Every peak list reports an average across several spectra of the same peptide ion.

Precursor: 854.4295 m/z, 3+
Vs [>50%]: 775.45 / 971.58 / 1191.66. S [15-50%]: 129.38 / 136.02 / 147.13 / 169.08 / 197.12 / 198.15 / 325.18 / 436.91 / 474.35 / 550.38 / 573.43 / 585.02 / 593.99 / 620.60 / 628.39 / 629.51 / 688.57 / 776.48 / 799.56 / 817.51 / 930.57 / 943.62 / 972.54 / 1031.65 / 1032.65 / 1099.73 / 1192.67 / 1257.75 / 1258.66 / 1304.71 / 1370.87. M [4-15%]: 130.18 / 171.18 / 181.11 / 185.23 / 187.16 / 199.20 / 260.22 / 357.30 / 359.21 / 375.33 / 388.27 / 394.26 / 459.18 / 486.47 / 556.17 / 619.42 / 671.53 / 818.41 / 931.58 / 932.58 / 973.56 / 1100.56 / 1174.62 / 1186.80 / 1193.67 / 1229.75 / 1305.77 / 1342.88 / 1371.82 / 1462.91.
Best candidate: RPQMDFPVQSAIC(+57.02)TLEDVDVIK
Confidence: 99%
Competing matches: none found
PTMs: carbamidomethylation on C13; Formula: C111H181N29O36S2; Calculated monoisotopic mass: 2560.2665 Da
Peaks accounted for: 147.13 = y1 | 260.22 = y2 | 359.21 = y3 | 388.27 = b6²⁺ | 436.91 = b7²⁺ | 474.35 = y4 | 486.47 = b8²⁺ | 550.38 = b9²⁺ | 573.43 = y5 | 593.99 = b10²⁺ | 620.60 = b11-H2O²⁺ | 628.39 = b5 | 671.53 = y6-NH3 | 688.57 = y6 or y12²⁺ | 775.45 = b6 | 776.48 = b6 iso1 | 799.56 = y7-H2O | 817.51 = y7 | 818.41 = y7 iso1 | 930.57 = y8 | 931.58 = y8 iso1 | 971.58 = b8 | 972.54 = b8 iso1 | 1031.65 = y9 | 1032.65 = y9 iso1 | 1099.73 = b9 | 1100.56 = b9 iso1 | 1174.62 = y10-NH3 | 1191.66 = y10 | 1192.67 = y10 iso1 | 1257.75 = b11 | 1258.66 = b11 iso1 | 1304.71 = y11 | 1305.77 = y11 iso1 | 1370.87 = b12 | 1371.82 = b12 iso1 | 1462.91 = y13

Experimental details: Organism(s): Zea mays. Which fragmentation method? HCD. Fragment tolerance: 0.5 m/z.